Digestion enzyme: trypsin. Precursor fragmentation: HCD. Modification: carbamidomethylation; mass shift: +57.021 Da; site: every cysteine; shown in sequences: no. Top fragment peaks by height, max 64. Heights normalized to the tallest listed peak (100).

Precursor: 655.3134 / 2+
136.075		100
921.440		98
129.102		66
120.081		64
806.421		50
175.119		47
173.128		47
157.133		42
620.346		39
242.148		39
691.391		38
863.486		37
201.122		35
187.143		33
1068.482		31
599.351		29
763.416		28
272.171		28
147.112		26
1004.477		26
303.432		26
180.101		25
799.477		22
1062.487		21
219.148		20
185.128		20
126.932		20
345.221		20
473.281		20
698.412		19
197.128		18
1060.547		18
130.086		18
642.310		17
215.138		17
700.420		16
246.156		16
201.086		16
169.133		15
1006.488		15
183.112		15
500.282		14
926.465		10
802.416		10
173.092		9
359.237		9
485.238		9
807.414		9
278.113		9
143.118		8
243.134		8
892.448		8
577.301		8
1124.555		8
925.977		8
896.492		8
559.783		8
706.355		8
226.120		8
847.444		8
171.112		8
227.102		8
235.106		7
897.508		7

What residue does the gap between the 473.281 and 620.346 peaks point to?
For a gap of 147.065, the match is phenylalanine (F), with residue mass 147.068.

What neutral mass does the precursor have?
The calculation (m/z − 1.00728) × 2 returns 1308.612 Da.

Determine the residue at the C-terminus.
Arginine (R).

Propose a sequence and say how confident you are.
AGLM[Oxidation]DDAFNLAR
Estimated probability: 0.99

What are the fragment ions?
y1	175.119
y2	246.156
y3	359.237
y4	473.281
y5	620.346
y6	691.391
y7	806.421
y8	921.440
y9	1068.482
b3	242.148
y9-CH4SO	1004.477
Imm-F	120.081

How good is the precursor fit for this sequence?
The m/z calculates to 655.3139, so the error is -0.8 ppm.

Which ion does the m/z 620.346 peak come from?
The annotation at m/z 620.346 is y5, which stands for the last 5 residues (FNLAR), charge 1+.